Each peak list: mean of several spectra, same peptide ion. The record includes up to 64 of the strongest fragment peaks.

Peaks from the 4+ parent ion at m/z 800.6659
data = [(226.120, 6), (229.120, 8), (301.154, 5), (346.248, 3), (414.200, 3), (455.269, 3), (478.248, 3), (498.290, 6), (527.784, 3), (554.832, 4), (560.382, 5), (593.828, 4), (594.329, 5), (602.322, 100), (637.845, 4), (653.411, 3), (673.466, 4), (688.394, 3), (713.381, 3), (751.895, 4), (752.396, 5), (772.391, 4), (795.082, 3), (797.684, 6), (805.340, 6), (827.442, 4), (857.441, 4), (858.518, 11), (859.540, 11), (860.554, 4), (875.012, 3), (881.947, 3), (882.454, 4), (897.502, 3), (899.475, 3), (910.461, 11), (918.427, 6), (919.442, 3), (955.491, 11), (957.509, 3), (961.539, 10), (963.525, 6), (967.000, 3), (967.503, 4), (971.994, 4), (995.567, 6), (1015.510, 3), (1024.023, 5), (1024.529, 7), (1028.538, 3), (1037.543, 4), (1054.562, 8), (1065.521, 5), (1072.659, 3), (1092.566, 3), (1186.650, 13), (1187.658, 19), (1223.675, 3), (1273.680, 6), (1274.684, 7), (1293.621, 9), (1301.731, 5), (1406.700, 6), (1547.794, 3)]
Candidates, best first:
- DIANVKGEQVVNIGSQDMNDNVWLTLAKK, probability 99%
PTMs: none
Theoretical neutral mass: 3198.6343 Da
Order taken from the database: D1-I2, V5-E8, S15-Q16, D17-M18, N19-D20, N21-V22, T25-L26, A27-K29
Fragment ions: 346.248 [y3+], 560.382 [y5+], 673.466 [y6+], 859.540 [y7+], 1072.659 [y9+], 1301.731 [y11+], 1547.794 [y13+], 881.947 [y15++], 910.461 [y16++], 967.000 [y17++], 1024.023 [y18++], 967.503 [y26+++], 229.120 [b2+], 414.200 [b4+], 827.442 [b8+], 955.491 [b9+], 478.248 [b9++], 1054.562 [b10+], 527.784 [b10++], 1015.510 [y18-NH3++], 1037.543 [b10-NH3+], 860.554 [y7+ isotope], 882.454 [y15++ isotope], 1024.529 [y18++ isotope]

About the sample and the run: The sample is from Escherichia coli. Fragmentation type: HCD.